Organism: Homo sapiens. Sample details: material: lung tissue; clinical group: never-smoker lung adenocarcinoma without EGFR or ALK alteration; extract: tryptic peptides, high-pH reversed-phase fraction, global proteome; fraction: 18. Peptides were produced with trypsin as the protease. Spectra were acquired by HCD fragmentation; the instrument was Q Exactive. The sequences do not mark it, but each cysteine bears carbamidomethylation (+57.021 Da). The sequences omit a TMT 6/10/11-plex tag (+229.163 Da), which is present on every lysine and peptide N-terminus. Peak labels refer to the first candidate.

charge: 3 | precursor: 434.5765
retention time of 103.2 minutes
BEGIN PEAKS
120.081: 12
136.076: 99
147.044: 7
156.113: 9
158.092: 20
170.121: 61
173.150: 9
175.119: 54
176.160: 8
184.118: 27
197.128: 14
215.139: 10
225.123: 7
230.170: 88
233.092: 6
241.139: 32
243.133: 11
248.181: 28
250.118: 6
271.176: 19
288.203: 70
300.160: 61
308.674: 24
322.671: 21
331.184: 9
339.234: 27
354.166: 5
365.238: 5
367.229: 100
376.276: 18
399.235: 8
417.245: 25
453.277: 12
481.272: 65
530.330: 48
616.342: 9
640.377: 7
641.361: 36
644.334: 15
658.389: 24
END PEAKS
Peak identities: y1 at 175.119; y2 at 288.203; y3 at 417.245; y4 at 530.330; y5 at 658.389; b1 at 367.229; b1++ at 184.118; b2 at 481.272; b2++ at 241.139; b3 at 644.334; b3++ at 322.671; y1-NH3 at 158.092; y2-NH3 at 271.176; y3-H2O at 399.235; y5-H2O at 640.377; y5-NH3 at 641.361; a1 at 339.234; a2 at 453.277; a3 at 616.342; int. LE-CO at 215.139; int. LE-H2O at 225.123; int. LE at 243.133; immonium Y at 136.076; cleaved tag at 230.170
Ranking:
#1 HNYQLELR	confident
Explained intensity: 75%; Protein: HLA class II histocompatibility antigen, DQ beta 1 chain (HLA-DQB1, P01920); Position in protein: 113-120; Species: Homo sapiens; Stretches of unproven order: none